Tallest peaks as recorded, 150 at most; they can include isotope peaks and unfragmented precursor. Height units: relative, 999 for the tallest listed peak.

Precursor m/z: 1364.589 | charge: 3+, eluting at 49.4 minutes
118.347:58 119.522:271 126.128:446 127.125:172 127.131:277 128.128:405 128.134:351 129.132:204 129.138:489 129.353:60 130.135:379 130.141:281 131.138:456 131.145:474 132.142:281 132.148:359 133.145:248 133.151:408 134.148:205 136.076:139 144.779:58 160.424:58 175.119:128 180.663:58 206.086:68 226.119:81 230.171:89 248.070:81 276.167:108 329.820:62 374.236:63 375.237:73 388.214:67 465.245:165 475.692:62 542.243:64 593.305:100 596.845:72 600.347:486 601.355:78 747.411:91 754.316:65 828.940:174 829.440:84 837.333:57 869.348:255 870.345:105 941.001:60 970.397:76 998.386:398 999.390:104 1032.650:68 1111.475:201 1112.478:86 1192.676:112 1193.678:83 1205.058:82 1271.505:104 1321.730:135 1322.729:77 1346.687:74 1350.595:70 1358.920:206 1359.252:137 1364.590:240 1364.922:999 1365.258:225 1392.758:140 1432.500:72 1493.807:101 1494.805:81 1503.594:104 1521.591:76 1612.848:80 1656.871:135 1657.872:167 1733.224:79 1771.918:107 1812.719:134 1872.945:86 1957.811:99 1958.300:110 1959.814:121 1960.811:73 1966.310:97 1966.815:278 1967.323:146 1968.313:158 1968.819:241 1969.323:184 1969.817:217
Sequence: [TMTpro]-C[Carbamidomethyl]Q[Deamidated]C[Carbamidomethyl]DELC[Carbamidomethyl]SYYQSC[Carbamidomethyl]C[Carbamidomethyl]TDYTAEC[Carbamidomethyl]K[TMTpro]PQVTR
Certainty: strong, 95%
Modified residues: a TMTpro tag on the N-terminus, carbamidomethylation on C1, deamidation on Q2, carbamidomethylation on C3, carbamidomethylation on C7, carbamidomethylation on C13, carbamidomethylation on C14, carbamidomethylation on C21 and a TMTpro tag on K22 | Theoretical neutral mass: 4090.7431 Da | Explained intensity: 77% | Cleavages seen: 19 of 26 | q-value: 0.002 | Measured neutral mass: 4090.745 Da
Matched peaks: y1+ = 175.119, y2+ = 276.167, y3+ = 375.237, y5+ = 600.347, y6+ = 1032.650, y7+ = 1192.676, y7++ = 596.845, y8+ = 1321.730, y9+ = 1392.758, y10+ = 1493.807, y10++ = 747.411, y11+ = 1656.871, y11++ = 828.940, y13+ = 1872.945, b1+ = 465.245, b3+ = 754.316, b4+ = 869.348, b5+ = 998.386, b6+ = 1111.475, b7+ = 1271.505, b9+ = 1521.591, b11+ = 1812.719, b9-H2O+ = 1503.594, a5+ = 970.397, prec-NH3+++ = 1358.920, prec+++ = 1364.590, internal PQ = 226.119, internal C[Carbamidomethyl]S = 248.070, imm. Y = 136.076, reporter = 126.128, reporter = 127.125, reporter = 127.131, reporter = 128.128, reporter = 128.134, reporter = 129.132, reporter = 129.138, reporter = 130.135, reporter = 130.141, reporter = 131.138, reporter = 131.145, reporter = 132.142, reporter = 132.148, reporter = 133.145, reporter = 133.151, reporter = 134.148, y5+ iso1 = 601.355, y11++ iso1 = 829.440, b4+ iso1 = 870.345, b5+ iso1 = 999.390, b6+ iso1 = 1112.478, y7+ iso1 = 1193.678, y8+ iso1 = 1322.729, prec-NH3+++ iso1 = 1359.252, prec+++ iso1 = 1364.922, prec+++ iso2 = 1365.258, y10+ iso1 = 1494.805, y11+ iso1 = 1657.872

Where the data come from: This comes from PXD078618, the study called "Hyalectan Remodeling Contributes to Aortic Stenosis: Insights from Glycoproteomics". Source species: Homo sapiens. Conditions of this sample: material: aortic valve leaflet; extract: guanidine HCl extract, glycopeptide enriched (HILIC-Z); multiplexed groups: control valve, noncalcified and calcified regions of diseased valve, pooled reference. Proteins were subjected to digestion with trypsin. These are HCD spectra acquired on Orbitrap Ascend.